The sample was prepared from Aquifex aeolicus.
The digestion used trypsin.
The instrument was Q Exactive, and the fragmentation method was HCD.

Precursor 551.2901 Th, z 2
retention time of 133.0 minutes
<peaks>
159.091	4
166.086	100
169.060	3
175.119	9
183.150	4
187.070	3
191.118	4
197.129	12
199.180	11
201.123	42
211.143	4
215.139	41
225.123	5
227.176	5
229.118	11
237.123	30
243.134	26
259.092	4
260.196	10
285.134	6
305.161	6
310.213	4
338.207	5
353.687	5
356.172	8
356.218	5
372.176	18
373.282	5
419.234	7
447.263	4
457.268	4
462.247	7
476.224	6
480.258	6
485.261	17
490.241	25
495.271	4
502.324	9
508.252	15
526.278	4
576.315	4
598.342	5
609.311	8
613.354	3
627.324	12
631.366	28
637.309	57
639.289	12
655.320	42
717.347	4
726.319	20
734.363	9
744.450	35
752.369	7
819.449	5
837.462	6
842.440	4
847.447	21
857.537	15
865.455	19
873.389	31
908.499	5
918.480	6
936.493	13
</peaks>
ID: EGIAHFPLAF
P(correct): 0.99
Chemical formula: C54H76N12O13 | Calculated mass: 1100.5655 Da | Precursor error: +0.2 ppm | Source protein: LL-diaminopimelate aminotransferase (dapL, O66630) | Protein positions: 104-113
Fragment ions:
166.086	y1
637.309	b6-H2O
655.320	b6
237.123	y2
490.241	b5-H2O
847.447	b8-H2O
865.455	b8
508.252	b5
936.493	b9
627.324	a6
734.363	b7-H2O
356.172	internal AHF
752.369	b7
918.480	b9-H2O
837.462	a8
285.134	internal HF
480.258	a5
908.499	a9
183.150	internal PL-CO
447.263	y4
495.271	internal HFPL
211.143	internal PL
187.070	b2
169.060	b2-H2O